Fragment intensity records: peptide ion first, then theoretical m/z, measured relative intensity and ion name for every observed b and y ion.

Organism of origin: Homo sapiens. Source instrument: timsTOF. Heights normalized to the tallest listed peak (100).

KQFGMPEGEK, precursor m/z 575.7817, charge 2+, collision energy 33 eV
	333.177 (55) (y3)
	461.251 (79) (b4)
	462.219 (64) (y4)
	559.272 (78) (y5)
	592.291 (13) (b5)
	690.313 (83) (y6)
	747.334 (48) (y7)
	875.408 (47) (b8)
	894.403 (75) (y8)
	1022.461 (100) (y9)

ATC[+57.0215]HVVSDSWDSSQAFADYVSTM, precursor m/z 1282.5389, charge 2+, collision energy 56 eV
	437.206 (8) (y4)
	470.182 (71) (b4)
	600.270 (100) (y5)
	668.318 (86) (b6)
	786.334 (23) (y7)
	933.402 (23) (y8)
	1004.439 (62) (y9)

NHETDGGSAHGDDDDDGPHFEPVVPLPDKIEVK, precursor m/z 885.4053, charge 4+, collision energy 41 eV
	381.152 (72) (b3)
	482.199 (38) (b4)
	503.702 (86) (b10++)
	519.813 (52) (y9++)
	597.226 (54) (b5)
	616.403 (94) (y5)
	647.240 (88) (b13++)
	667.408 (55) (y12++)
	711.269 (50) (b7)
	731.929 (81) (y13++)
	819.780 (100) (b16++)
	828.483 (42) (y7)
	869.338 (21) (b9)
	896.818 (23) (b18++)
	922.519 (40) (y16++)
	965.347 (56) (b19++)
	1038.619 (13) (y9)
	1038.881 (37) (b20++)
	1103.402 (49) (b21++)
	1137.688 (40) (y10)
	1201.463 (44) (b23++)
	1250.997 (48) (b24++)
	1293.473 (31) (b13)
	1333.809 (28) (y12)
	1414.672 (7) (y26++)

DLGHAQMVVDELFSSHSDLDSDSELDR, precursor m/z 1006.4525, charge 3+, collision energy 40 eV
	423.199 (93) (b4)
	494.236 (57) (b5)
	532.273 (69) (y4)
	619.305 (43) (y5)
	654.816 (64) (b12++)
	694.800 (100) (y12++)
	728.350 (50) (b13++)
	753.335 (50) (b7)
	821.364 (91) (y7)
	1195.541 (27) (b11)
	1251.534 (24) (y11)
	1308.625 (61) (b12)
	1451.662 (24) (y26++)

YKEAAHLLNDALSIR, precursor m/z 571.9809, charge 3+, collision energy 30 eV
	350.674 (82) (b6++)
	421.208 (64) (b3)
	488.319 (62) (y4)
	507.801 (82) (y9++)
	559.356 (29) (y5)
	576.330 (90) (y10++)
	578.293 (85) (b10++)
	647.367 (47) (y12++)
	674.383 (62) (y6)
	700.341 (47) (b6)
	711.889 (82) (y13++)
	770.412 (100) (b14++)
	775.936 (73) (y14++)
	788.426 (48) (y7)
	901.510 (39) (y8)

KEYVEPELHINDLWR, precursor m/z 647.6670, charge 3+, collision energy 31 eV
	361.198 (23) (y2)
	438.211 (100) (b7++)
	474.282 (36) (y3)
	477.251 (22) (y7++)
	520.277 (35) (b4)
	533.793 (44) (y8++)
	589.309 (29) (y4)
	598.315 (39) (y9++)
	646.841 (46) (y10++)
	649.319 (23) (b5)
	703.352 (29) (y5)
	711.362 (50) (y11++)
	760.896 (29) (y12++)
	816.436 (14) (y6)
	842.428 (28) (y13++)
	875.415 (21) (b7)
	906.949 (32) (y14++)
	953.495 (17) (y7)
	988.499 (25) (b8)
	1066.579 (5) (y8)
	1292.675 (10) (y10)

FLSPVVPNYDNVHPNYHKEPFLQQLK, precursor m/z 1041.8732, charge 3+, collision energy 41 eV
	261.160 (49) (b2)
	348.192 (32) (b3)
	544.313 (26) (b5)
	565.832 (31) (y9++)
	643.381 (100) (b6)
	821.441 (37) (y13++)
	873.519 (42) (y7)
	996.526 (46) (y16++)
	1241.119 (45) (y20++)
	1290.653 (34) (y21++)
	1340.188 (32) (y22++)
	1388.714 (48) (y23++)
	1432.230 (43) (y24++)
	1432.711 (39) (b24++)

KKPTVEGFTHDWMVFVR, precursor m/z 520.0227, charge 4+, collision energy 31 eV
	257.197 (66) (b2)
	326.186 (100) (y5++)
	421.256 (88) (y3)
	520.324 (35) (y4)
	651.365 (48) (y5)
	762.359 (55) (y12++)
	952.471 (59) (y7)
	1190.578 (46) (y9)

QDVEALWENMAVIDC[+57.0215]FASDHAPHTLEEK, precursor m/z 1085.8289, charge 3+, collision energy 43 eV
	244.093 (61) (b2)
	343.161 (57) (b3)
	472.204 (64) (b4)
	518.282 (73) (y4)
	543.241 (86) (b5)
	656.325 (62) (b6)
	821.370 (66) (y14++)
	842.404 (81) (b7)
	853.441 (37) (y7)
	935.425 (51) (y16++)
	971.447 (41) (b8)
	984.960 (85) (y17++)
	1061.537 (91) (y9)
	1085.490 (50) (b9)
	1085.998 (47) (y19++)
	1143.020 (56) (y20++)
	1202.023 (83) (b21++)
	1207.541 (91) (y21++)
	1300.581 (100) (y22++)
	1357.123 (55) (y23++)

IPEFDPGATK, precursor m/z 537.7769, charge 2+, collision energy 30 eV
	319.198 (4) (y3)
	340.187 (33) (b3)
	473.272 (100) (y5)
	588.299 (19) (y6)
	602.282 (23) (b5)
	735.367 (61) (y7)
	756.356 (15) (b7)
	864.410 (53) (y8)
	928.441 (42) (b9)
	961.463 (51) (y9)

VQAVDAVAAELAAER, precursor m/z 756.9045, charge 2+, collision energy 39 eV
	228.134 (54) (b2)
	299.171 (61) (b3)
	375.199 (29) (y3)
	398.240 (44) (b4)
	446.236 (50) (y4)
	513.267 (42) (b5)
	559.320 (46) (y5)
	584.304 (39) (b6)
	683.372 (31) (b7)
	688.362 (34) (y6)
	759.400 (100) (y7)
	830.437 (41) (y8)
	929.505 (17) (y9)
	1000.542 (14) (y10)
	1067.573 (20) (b11)
	1115.569 (65) (y11)
	1214.638 (16) (y12)
	1285.675 (27) (y13)

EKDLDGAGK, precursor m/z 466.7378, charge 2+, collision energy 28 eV
	275.171 (80) (y3)
	332.193 (47) (y4)
	447.220 (87) (y5)
	486.256 (7) (b4)
	560.304 (98) (y6)
	658.304 (90) (b6)
	803.426 (100) (y8)

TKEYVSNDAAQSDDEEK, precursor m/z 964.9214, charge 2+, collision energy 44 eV
	621.324 (39) (b5)
	635.252 (56) (y5)
	722.284 (100) (y6)
	992.417 (17) (y9)
	1008.463 (43) (b9)
	1107.444 (24) (y10)
	1308.519 (26) (y12)

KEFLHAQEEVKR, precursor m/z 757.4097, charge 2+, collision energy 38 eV
	402.282 (40) (y3)
	518.297 (80) (b4)
	531.325 (69) (y4)
	655.356 (100) (b5)
	660.367 (88) (y5)
	726.393 (28) (b6)
	788.426 (69) (y6)
	859.463 (100) (y7)
	996.522 (55) (y8)
	1109.606 (10) (y9)